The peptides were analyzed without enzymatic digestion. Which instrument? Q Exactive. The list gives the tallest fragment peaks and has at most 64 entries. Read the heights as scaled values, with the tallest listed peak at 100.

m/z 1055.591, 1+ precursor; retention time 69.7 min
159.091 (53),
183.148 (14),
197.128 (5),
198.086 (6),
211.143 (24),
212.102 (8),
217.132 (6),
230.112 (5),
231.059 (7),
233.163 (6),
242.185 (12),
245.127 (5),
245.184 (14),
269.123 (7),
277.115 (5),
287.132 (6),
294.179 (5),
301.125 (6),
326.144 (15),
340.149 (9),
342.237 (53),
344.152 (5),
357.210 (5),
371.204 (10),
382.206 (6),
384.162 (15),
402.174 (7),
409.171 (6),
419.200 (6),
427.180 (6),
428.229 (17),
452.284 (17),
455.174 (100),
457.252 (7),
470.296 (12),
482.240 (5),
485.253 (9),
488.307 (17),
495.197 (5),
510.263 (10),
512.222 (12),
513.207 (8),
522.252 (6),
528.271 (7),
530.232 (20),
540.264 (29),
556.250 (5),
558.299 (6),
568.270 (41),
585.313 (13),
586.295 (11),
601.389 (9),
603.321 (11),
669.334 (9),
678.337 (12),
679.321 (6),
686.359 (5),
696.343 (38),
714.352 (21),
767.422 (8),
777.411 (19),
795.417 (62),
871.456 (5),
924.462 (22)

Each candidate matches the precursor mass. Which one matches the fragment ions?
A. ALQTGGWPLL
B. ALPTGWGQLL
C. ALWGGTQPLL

Answer: C

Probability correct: 0.99
Annotated peaks:
ion	m/z
Imm-W	159.091
y2	245.184
int(GTQ-H2O)	269.123
int(GTQ)	287.132
int(WGG)	301.125
y3	342.237
int(GGTQ)	344.152
b3	371.204
int(WGGT)	402.174
b4	428.229
y4-H2O	452.284
a5	457.252
y4	470.296
b5	485.253
a6	558.299
b6	586.295
a7	686.359
b7-H2O	696.343
b7	714.352
y8	871.456